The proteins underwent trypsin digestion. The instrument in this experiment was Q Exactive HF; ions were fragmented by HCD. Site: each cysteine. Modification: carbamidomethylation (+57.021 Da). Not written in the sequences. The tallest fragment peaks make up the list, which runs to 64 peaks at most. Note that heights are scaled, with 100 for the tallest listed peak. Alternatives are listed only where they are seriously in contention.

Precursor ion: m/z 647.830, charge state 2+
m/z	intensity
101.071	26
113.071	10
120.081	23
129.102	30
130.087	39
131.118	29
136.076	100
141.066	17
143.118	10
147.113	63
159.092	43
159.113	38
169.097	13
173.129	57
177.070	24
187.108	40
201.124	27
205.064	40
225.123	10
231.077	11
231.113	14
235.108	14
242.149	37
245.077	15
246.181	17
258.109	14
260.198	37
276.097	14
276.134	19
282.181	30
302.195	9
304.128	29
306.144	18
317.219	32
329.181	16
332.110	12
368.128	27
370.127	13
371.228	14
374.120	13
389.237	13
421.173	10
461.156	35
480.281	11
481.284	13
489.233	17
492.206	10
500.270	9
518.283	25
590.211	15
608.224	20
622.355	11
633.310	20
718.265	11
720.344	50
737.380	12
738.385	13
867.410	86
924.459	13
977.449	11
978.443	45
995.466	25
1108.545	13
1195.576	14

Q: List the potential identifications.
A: VSLQFSDEEIK [confident]

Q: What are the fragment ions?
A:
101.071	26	Q immonium
113.071	10	?
120.081	23	F immonium
129.102	30	y1-H2O
130.087	39	y1-NH3
131.118	29	?
136.076	100	?
141.066	17	?
143.118	10	?
147.113	63	y1
159.092	43	?
159.113	38	a2
169.097	13	b2-H2O
173.129	57	internal-SL-CO
177.070	24	?
187.108	40	b2
201.124	27	internal-SL
205.064	40	?
225.123	10	?
231.077	11	?
231.113	14	?
235.108	14	internal-FS
242.149	37	internal-LQ
245.077	15	internal-DE
246.181	17	?
258.109	14	?
260.198	37	y2
276.097	14	?
276.134	19	internal-QF
282.181	30	b3-H2O
302.195	9	?
304.128	29	?
306.144	18	?
317.219	32	?
329.181	16	internal-SLQ
332.110	12	internal-SDE
368.128	27	?
370.127	13	?
371.228	14	y3-H2O
374.120	13	internal-DEE
389.237	13	y3
421.173	10	?
461.156	35	?
480.281	11	?
481.284	13	?
489.233	17	y8-H2O^2+
492.206	10	?
500.270	9	y4-H2O
518.283	25	y4
590.211	15	?
608.224	20	?
622.355	11	?
633.310	20	y5
718.265	11	?
720.344	50	y6
737.380	12	?
738.385	13	?
867.410	86	y7
924.459	13	?
977.449	11	y8-H2O
978.443	45	y8-NH3
995.466	25	y8
1108.545	13	y9
1195.576	14	y10

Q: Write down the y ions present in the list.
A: y1, y2, y3, y4, y5, y6, y7, y8, y9 and y10.

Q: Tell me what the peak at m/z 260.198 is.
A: That's y2 at m/z 260.198, in other words the last 2 residues (IK), charge 1+.

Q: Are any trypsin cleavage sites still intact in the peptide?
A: None.